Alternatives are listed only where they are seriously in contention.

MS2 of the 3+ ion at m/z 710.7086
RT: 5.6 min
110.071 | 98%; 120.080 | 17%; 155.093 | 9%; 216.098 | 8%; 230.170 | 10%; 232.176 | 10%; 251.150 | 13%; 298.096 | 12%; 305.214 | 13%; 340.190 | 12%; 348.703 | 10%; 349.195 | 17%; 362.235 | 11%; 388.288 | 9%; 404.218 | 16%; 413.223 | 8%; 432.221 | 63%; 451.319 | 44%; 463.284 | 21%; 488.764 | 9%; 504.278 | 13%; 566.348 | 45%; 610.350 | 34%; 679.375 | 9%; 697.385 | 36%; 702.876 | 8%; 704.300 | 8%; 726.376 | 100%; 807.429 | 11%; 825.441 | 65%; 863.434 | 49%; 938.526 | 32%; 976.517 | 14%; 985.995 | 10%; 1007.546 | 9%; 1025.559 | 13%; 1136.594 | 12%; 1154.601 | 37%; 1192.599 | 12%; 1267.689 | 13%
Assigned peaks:
- y1, 451.319
- y2, 566.348
- y3, 726.376
- y4, 863.434
- y4²⁺, 432.221
- y5, 976.517
- y5²⁺, 488.764
- y7, 1192.599
- b1, 362.235
- b2, 463.284
- b3, 610.350
- b4, 697.385
- b5, 825.441
- b6, 938.526
- b7, 1025.559
- b8, 1154.601
- b9, 1267.689
- b10²⁺, 702.876
- b4-H2O, 679.375
- b5-H2O, 807.429
- b7-H2O, 1007.546
- b8-H2O, 1136.594
- int SQ, 216.098
- int LH, 251.150
- int HC[Carbamidomethyl], 298.096
- imm. H, 110.071
- imm. F, 120.080
- tag ion, 305.214
Candidates, best first:
1. [TMTpro]-GTFSQLSELHC[Carbamidomethyl]DK[TMTpro]	near certain
Modified residues: a TMTpro tag on the N-terminus, carbamidomethylation on C11 and a TMTpro tag on K13
Precursor error: -1.5 ppm
Share of listed intensity explained: 86%
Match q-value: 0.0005
Protein: Hemoglobin subunit delta (HBD, P02042)
Organism: Homo sapiens
Neutral mass: 2129.104 Da
Stretches of unproven order: none

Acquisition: Sample species: Homo sapiens. Recorded for this sample: run type: fraction series; material: spinal cord tissue; extract: high-pH reversed-phase peptide fraction; fraction: 86. The proteins were cleaved with trypsin. The mass spectrometer used was Orbitrap Astral, with HCD as the fragmentation method.